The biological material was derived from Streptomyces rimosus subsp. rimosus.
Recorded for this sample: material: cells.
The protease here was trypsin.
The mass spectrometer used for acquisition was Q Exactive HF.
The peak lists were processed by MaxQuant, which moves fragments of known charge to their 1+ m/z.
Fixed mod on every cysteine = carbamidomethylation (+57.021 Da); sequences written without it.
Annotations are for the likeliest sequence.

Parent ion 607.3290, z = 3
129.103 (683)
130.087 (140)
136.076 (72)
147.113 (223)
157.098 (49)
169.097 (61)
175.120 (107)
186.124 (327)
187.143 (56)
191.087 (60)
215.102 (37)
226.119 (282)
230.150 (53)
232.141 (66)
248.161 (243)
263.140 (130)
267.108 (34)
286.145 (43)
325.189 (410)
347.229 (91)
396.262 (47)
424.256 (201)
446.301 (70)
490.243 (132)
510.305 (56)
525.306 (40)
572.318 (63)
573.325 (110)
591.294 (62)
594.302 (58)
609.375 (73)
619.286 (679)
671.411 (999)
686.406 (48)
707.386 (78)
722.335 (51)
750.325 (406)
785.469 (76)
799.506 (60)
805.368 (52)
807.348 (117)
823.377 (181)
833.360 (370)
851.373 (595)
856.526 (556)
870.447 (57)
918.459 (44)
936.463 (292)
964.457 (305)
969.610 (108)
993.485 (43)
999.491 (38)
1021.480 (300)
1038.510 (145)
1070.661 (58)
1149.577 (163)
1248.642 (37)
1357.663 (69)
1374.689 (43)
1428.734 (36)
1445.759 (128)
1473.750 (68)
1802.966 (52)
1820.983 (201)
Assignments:
129.103 → y1-H2O
130.087 → y1-NH3
147.113 → y1
186.124 → internal GK
226.119 → internal PQ
230.150 → y2-H2O
248.161 → y2
325.189 → internal PQV
347.229 → y3
396.262 → internal IGKP
424.256 → internal PQVV
446.301 → y4
490.243 → b4
525.306 → internal PQVVT
591.294 → a5
619.286 → b5
671.411 → y6
722.335 → a6
750.325 → b6
799.506 → y7
823.377 → a7
833.360 → b7-H2O
851.373 → b7
856.526 → y8
936.463 → a8
964.457 → b8
969.610 → y9
993.485 → a9
1021.480 → b9
1070.661 → y10
1149.577 → b10
1357.663 → b12-NH3
1374.689 → b12
1445.759 → a13
1473.750 → b13
Top hit: REGFEMTIGKPQVVTK
Confidence: 99%
Lower-ranked matches: none
Modified residues: none | Elemental formula: C80H134N22O24S | Explained intensity: 80% | Bond coverage: 11 of 15 | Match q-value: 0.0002 | Source protein: Large ribosomal subunit assembly factor BipA (typA, A0ABY3Z130) | Residues: 404-419 | Organism: Streptomyces rimosus